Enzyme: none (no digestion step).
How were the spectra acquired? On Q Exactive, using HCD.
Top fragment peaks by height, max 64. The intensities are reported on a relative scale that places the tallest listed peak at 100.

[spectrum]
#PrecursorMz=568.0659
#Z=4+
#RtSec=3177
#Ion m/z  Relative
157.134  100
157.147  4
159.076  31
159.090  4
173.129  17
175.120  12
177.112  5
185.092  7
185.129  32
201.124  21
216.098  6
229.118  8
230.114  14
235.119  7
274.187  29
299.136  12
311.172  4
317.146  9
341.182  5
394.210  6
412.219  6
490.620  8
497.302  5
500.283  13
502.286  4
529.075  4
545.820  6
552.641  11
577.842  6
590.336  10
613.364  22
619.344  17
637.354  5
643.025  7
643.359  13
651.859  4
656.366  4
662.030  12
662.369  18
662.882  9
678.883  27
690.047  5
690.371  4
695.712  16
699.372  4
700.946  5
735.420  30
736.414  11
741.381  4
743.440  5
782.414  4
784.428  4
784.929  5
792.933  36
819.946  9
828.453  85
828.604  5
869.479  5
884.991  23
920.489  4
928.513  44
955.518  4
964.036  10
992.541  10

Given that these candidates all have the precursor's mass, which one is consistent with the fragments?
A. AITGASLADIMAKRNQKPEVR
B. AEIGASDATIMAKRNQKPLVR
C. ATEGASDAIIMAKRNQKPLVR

A

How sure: 99%
Peak annotations:
- a2, 157.134
- y14++, 828.453
- y16++, 928.513
- y13++, 792.933
- b2, 185.129
- TG internal, 159.076
- y12++, 735.420
- y2, 274.187
- y11++, 678.883
- y15++, 884.991
- y10++, 613.364
- SL internal, 201.124
- y18+++ iso1, 662.369
- SL-CO internal, 173.129
- y16+++, 619.344
- y19+++, 695.712
- TGA internal, 230.114
- y17+++ iso1, 643.359
- y4, 500.283
- y1, 175.120
- y18+++, 662.030
- y14+++, 552.641
- y15+++, 590.336
- y17++, 964.036
- y18++, 992.541
- y14-NH3++, 819.946
- TGAS internal, 317.146
- y12+++, 490.620
- DI internal, 229.118
- y17+++, 643.025
- y9++, 577.842
- GAS internal, 216.098
- y13-NH3++ iso1, 784.929
- b9-H2O, 782.414
- y13-NH3++, 784.428
- y17-NH3++, 955.518